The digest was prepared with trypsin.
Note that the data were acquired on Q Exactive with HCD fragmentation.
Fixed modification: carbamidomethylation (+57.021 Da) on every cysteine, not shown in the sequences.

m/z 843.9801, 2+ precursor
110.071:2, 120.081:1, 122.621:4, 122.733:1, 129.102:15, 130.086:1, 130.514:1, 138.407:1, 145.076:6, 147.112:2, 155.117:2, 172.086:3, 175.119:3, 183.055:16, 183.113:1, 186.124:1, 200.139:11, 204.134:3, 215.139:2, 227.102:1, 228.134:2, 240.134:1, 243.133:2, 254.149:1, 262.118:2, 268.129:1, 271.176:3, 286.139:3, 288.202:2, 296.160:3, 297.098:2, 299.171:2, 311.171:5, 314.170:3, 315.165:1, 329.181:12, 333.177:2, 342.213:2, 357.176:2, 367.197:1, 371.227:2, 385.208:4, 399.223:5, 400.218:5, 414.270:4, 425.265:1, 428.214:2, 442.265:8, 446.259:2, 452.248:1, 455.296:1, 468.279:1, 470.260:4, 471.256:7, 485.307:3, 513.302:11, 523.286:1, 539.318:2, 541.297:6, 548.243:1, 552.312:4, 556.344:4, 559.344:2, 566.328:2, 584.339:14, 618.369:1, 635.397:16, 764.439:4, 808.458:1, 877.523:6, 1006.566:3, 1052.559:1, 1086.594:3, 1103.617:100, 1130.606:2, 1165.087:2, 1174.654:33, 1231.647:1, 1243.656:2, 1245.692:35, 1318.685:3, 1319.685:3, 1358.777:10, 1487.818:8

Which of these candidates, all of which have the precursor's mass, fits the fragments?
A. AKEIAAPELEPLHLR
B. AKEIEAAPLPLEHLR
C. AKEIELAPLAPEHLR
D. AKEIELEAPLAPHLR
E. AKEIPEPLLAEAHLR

Best fit: A
Matched b and y ions: 20 for A, 12 for B, 10 for C, 10 for D and 11 for E.

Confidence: 99%
Matched peaks: 175.12 y1, 288.20 y2, 425.27 y3, 635.40 y5, 764.44 y6, 877.52 y7, 1006.57 y8, 1103.62 y9, 552.31 y9 2+, 1174.65 y10, 1245.69 y11, 1358.78 y12, 1487.82 y13, 808.46 y14 2+, 200.14 b2, 329.18 b3, 442.27 b4, 513.30 b5, 584.34 b6, 1052.56 b10, 271.18 y2-NH3, 618.37 y5-NH3, 1086.59 y9-NH3, 183.11 b2-NH3, 311.17 b3-H2O, 566.33 b6-H2O, 414.27 a4, 485.31 a5, 556.34 a6, 215.14 internal-EI-CO, 227.10 internal-PE, 240.13 internal-AAP, 243.13 internal-EI, 296.16 internal-EIA-H2O, 314.17 internal-EIA, 371.23 internal-KEI, 385.21 internal-EIAA, 110.07 immonium H